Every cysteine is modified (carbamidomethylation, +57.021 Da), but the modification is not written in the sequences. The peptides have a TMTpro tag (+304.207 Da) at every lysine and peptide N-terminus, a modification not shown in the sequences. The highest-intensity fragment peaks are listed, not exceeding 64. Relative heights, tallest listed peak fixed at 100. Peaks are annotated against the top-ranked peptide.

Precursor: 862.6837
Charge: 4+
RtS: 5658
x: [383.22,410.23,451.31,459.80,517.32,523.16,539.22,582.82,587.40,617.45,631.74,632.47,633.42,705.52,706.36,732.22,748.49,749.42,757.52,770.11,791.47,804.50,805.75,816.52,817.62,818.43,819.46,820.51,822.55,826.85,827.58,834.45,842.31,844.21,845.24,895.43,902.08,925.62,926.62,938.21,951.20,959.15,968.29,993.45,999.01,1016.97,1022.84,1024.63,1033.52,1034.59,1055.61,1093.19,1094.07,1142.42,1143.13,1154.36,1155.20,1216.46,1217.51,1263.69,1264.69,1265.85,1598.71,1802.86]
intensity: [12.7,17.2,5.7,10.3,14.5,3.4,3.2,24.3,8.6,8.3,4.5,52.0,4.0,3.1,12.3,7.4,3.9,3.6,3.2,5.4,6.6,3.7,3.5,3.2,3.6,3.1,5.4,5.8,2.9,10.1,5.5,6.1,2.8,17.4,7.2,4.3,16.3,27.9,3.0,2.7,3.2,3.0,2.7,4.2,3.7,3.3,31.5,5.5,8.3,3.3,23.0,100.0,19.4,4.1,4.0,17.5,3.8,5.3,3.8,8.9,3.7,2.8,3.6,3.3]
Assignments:
383.22: y4
748.49: y7
895.43: y8
1598.71: y14
1093.19: y17^2
1142.42: y18^2
706.36: b5
819.46: b6
410.23: b6^2
459.80: b7^2
1033.52: b8
517.32: b8^2
582.82: b9^2
1263.69: b10
632.47: b10^2
925.62: b13^2
1022.84: b23^3
617.45: b4-H2O
1034.59: b8 M+1
1264.69: b10 M+1
Assignment: SGDAAIVDMVPGKPMCVESFSDYPPLG (90%)
PTMs: only the fixed ones; Formula: C140[13C]14H241N31[15N]4O47S3; Theoretical neutral mass: 3446.7057 Da; Backbone bonds with an ion: 10 of 26

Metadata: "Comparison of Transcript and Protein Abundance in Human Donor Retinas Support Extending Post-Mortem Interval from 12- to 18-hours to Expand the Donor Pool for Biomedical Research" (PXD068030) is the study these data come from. Organism(s): Homo sapiens. Sample conditions: material: retina (macular punch inferior to fovea); mixed in multiplex: post-mortem interval 12 h and 18 h, 7 donors; fraction: high pH fraction 27% acetonitrile. The proteins had been digested by trypsin. MS2 spectra: CID, acquired on Orbitrap Eclipse. Fragment masses are of low resolution, good to about 0.5 m/z.